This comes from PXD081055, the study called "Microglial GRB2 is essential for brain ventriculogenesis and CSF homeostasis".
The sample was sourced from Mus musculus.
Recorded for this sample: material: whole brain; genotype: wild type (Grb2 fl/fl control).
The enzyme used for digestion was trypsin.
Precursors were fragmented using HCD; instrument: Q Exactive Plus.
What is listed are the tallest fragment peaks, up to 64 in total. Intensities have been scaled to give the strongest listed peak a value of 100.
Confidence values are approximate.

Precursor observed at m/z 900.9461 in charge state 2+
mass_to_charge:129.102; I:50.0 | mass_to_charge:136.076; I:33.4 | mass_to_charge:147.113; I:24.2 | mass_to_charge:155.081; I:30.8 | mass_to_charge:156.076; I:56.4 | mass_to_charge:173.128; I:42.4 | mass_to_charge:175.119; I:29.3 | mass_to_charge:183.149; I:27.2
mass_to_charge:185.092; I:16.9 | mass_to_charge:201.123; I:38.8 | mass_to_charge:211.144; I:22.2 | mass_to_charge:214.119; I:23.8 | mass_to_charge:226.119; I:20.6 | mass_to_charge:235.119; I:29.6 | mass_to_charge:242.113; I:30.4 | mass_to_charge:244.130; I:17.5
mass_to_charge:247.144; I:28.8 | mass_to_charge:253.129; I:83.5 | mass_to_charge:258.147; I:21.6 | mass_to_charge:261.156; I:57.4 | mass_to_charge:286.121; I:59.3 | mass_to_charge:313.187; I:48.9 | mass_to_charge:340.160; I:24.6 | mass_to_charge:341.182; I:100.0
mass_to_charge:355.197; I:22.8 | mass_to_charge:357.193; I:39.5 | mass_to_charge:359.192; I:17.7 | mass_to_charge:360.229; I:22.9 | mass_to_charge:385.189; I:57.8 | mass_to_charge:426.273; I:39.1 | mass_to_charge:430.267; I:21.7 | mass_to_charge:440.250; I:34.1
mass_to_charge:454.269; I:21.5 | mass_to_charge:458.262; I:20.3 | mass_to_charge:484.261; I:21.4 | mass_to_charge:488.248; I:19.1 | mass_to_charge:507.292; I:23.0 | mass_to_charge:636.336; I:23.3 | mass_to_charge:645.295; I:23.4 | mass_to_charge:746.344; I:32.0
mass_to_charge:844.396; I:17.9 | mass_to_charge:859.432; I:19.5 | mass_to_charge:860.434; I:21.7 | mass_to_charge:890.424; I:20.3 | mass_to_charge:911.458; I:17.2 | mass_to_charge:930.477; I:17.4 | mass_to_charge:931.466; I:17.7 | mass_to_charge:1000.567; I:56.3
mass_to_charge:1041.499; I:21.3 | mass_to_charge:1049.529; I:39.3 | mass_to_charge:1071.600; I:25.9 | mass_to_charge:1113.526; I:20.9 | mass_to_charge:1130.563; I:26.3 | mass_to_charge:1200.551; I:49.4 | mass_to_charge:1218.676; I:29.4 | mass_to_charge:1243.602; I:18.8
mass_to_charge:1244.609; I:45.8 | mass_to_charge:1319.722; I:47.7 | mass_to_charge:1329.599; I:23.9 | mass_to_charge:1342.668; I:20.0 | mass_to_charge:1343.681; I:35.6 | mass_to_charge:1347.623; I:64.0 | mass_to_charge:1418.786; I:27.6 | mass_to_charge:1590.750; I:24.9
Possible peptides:
- LPSGVFSSDFQEFVNK [0.99]
Mods: none | Monoisotopic mass: 1799.8730 Da | Error: +2.6 ppm | Matched intensity: 36% | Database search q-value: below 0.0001 | From protein: Dual specificity mitogen-activated protein kinase kinase 2 (Map2k2, Q63932) | Protein positions: 334-349 | Protein's organism: Mus musculus | Precursor neutral mass: 1799.878 Da | Order not fixed by the main ion series: S3-G4, S8-D9, F10-Q11
Assignments: y_1-H2O 129.102, y_1 147.113, a_2 183.149, b_2 211.144, int PSG 242.113, y_2-NH3 244.130, y_2 261.156, int PSGV 341.182, b_4 355.197, y_3 360.229, a_5 426.273, b_5 454.269, int PSGVF 488.248, y_4 507.292, y_5 636.336, y_15²⁺ 844.396, b_9 890.424, y_7 911.458, y_9 1113.526, y_10 1200.551, y_11-H2O 1329.599, y_11 1347.623, y_14 1590.750